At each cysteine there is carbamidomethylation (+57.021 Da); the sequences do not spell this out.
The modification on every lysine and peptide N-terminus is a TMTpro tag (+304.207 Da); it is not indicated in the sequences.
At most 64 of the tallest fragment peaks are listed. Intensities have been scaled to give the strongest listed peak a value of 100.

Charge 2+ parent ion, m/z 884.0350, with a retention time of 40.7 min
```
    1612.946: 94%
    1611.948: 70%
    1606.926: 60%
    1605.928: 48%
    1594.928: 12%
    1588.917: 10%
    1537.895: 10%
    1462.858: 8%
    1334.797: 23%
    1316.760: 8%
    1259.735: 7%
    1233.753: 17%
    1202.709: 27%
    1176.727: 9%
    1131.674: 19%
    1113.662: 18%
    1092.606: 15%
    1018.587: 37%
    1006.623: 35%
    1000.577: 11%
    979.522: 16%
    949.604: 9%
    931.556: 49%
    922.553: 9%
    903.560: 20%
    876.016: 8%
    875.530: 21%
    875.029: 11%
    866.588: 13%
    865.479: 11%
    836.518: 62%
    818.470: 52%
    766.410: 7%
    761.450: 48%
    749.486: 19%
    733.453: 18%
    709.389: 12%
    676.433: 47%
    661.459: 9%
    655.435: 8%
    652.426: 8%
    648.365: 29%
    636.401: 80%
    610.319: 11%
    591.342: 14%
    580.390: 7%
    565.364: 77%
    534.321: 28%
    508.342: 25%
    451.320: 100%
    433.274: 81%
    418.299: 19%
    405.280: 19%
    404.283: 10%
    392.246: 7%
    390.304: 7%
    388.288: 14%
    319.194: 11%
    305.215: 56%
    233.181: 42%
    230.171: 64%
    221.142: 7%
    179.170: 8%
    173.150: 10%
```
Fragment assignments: y1 (451.32), y2 (508.34), y3 (565.36), y4 (636.40), y5 (749.49), y6 (836.52), y7 (949.60), y8 (1006.62), y10 (1176.73), y11 (1233.75), y12 (1334.80), b1 (433.27), b2 (534.32), b3 (591.34), b4 (648.37), b5 (761.45), b6 (818.47), b7 (931.56), b8 (1018.59), b9 (1131.67), b10 (1202.71), b11 (1259.74), b12 (1316.76), b8-H2O (1000.58), b9-H2O (1113.66), a1 (405.28), a5 (733.45), a7 (903.56), precursor-H2O(2+) (875.03), precursor-NH3(2+) (875.53), whole tag (305.22)
Sequences that fit: {"QTGGLGISIAGGK": "very strong"}
Formula: C65[13C]14H137N17[15N]4O23 | Matched intensity: 60% | Bonds covered: 12 of 12 | Order taken from the database: none

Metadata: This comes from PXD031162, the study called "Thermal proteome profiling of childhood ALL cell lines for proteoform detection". Origin (species): Homo sapiens. Thermal proteome profiling of 20 childhood B cell precursor acute lymphoblastic leukemia cell lines was used to detect functional proteoform groups from peptide melting curves and to link proteoform thermal stability to drug sensitivity. Each TMTpro 16-plex set combines eight heating temperatures (41–63 °C) of two cell lines and was deeply fractionated by HiRIEF before LC-MS/MS. The sample: material: cells; health: childhood B cell precursor acute lymphoblastic leukemia; extract: soluble protein after heat treatment; fraction: 57. Digestion was done with trypsin. Acquired on Q Exactive HF with HCD.